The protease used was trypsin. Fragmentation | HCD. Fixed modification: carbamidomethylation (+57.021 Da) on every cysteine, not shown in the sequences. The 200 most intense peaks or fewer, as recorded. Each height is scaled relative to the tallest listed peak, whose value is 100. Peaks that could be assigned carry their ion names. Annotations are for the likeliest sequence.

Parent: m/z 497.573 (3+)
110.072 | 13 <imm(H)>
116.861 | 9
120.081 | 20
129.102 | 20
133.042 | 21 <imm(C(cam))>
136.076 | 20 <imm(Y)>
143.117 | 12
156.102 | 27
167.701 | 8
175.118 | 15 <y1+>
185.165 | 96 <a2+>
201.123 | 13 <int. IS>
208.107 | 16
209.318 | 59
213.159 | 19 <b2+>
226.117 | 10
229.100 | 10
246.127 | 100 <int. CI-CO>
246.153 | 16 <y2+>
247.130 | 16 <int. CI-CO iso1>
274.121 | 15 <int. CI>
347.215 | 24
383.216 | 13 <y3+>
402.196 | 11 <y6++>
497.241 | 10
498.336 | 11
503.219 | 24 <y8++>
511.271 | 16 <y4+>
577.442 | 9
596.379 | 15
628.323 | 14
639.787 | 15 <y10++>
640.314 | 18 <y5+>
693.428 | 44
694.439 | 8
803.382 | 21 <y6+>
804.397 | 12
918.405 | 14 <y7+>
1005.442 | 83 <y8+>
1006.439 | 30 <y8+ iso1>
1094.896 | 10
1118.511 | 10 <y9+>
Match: LVCISDYEQHAR, 99%
Mods: only the fixed ones | Chemical formula: C63H99N19O21S | Theoretical neutral mass: 1489.6984 Da | Explained intensity: 63% | Bonds covered: 10 of 11 | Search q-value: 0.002 | Measured neutral mass: 1489.697 Da | Residues whose order the peaks leave open: L1-V2